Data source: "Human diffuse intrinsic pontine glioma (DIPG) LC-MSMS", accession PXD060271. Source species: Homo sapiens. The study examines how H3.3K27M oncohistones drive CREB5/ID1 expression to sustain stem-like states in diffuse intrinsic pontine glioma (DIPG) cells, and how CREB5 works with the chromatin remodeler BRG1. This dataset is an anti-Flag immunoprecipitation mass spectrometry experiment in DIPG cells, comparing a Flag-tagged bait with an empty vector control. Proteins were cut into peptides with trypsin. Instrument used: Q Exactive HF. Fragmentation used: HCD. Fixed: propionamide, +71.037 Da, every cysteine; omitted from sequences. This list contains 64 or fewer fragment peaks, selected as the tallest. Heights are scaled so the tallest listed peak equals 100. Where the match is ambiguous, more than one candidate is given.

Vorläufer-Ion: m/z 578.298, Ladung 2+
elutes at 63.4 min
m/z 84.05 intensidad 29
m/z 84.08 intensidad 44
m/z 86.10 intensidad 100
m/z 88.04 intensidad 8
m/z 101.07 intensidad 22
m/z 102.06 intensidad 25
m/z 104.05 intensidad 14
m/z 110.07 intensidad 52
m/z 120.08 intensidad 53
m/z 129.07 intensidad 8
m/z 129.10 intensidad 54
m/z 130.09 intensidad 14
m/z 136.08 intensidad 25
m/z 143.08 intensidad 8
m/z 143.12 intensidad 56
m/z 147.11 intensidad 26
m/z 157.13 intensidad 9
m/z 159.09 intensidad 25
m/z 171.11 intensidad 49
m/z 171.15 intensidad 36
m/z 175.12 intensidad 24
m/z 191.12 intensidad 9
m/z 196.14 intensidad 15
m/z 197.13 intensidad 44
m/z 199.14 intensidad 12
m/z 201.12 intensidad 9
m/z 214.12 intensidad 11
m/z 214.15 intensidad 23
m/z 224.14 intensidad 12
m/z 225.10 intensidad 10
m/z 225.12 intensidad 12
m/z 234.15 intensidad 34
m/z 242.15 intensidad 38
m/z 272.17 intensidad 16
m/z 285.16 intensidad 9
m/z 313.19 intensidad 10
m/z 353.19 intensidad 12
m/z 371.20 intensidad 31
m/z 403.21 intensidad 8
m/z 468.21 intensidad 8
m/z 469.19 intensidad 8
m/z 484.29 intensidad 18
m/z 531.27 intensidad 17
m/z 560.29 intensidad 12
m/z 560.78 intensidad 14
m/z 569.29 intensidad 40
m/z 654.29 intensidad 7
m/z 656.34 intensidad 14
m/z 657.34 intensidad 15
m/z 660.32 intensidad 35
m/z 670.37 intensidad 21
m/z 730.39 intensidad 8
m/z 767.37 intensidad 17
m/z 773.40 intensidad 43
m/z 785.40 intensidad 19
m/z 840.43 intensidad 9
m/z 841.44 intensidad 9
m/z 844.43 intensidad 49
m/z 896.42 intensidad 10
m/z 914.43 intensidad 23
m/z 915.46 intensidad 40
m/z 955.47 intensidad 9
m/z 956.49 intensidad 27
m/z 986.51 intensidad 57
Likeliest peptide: QLEDWLHSK [99%]
Modifications: none | Elemental formula: C52H78N14O16 | Explained intensity: 47% | Backbone bonds with an ion: 6 of 8 | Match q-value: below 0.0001
Fragment annotation: 147.11 is y1+, 234.15 is y2+, 371.20 is y3+, 484.29 is y4+, 670.37 is y5+, 914.43 is y7+, 242.15 is b2+, 129.10 is y1-H2O+, 130.09 is y1-NH3+, 896.42 is y7-H2O+, 224.14 is b2-H2O+, 225.12 is b2-NH3+, 353.19 is b3-H2O+, 468.21 is b4-H2O+, 469.19 is b4-NH3+, 654.29 is b5-H2O+, 767.37 is b6-H2O+, 101.07 is a1+, 214.15 is a2+, 569.29 is prec-H2O++, 84.05 is Imm-E-H2O, 84.08 is Imm-K-NH3, 86.10 is Imm-L/I, 88.04 is Imm-D, 102.06 is Imm-E, 110.07 is Imm-H, 159.09 is Imm-W